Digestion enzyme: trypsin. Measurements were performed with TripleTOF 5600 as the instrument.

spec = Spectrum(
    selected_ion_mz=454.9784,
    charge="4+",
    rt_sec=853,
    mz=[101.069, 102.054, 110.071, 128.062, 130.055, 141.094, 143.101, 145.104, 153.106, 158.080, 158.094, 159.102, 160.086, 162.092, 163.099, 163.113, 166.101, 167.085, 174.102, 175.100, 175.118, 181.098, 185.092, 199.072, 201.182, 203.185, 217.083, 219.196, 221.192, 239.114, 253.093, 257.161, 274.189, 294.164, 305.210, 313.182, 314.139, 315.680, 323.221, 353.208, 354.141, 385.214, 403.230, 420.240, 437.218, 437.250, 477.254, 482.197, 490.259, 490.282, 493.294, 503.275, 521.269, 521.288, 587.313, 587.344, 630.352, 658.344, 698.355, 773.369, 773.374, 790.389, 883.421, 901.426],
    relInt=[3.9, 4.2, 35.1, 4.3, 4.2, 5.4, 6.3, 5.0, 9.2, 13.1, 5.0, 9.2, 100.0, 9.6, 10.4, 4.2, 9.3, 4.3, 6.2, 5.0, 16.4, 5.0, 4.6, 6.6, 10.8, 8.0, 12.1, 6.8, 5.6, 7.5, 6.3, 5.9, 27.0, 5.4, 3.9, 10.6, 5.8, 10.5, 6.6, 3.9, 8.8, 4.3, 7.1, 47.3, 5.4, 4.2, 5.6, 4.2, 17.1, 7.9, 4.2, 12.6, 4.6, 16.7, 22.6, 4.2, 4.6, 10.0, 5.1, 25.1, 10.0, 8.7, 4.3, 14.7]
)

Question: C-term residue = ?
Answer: Arginine, i.e. R.

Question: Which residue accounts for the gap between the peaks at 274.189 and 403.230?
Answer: The spacing of 129.041 matches glutamate (E), whose residue mass is 129.043.

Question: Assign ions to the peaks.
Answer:
420.24: b1
110.07: imm. H
274.19: y2
587.31: y5
490.26: y4
521.29: b2
175.12: y1
901.43: b5
503.28: b2-H2O
217.08: int(SE)
658.34: b3
773.37: b4
354.14: int(THD)
239.11: int(TH)
403.23: y3
199.07: int(SE-H2O)
253.09: int(HD)
257.16: y2-NH3
294.16: y5^2+
698.36: y6-H2O
158.09: y1-NH3
630.35: a3
185.09: int(PS)
883.42: b5-H2O
385.21: y3-H2O
102.05: imm. E
482.20: int(THDQ)
493.29: a2
305.21: tag ion

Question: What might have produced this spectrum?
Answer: {"(itraq8)-DTHDQLSEPSEVR": "99%"}

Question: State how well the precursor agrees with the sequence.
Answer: -3.3 ppm, based on a calculated m/z of 454.9799.

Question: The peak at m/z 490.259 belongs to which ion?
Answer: The ion y4 gives the peak at m/z 490.259; it corresponds to the last 4 residues (SEVR), charge 1+.

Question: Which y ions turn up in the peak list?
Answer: y1, y2, y3, y4 and y5.

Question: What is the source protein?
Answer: Plectin (Plec, Q9QXS1), residues 3976 to 3988.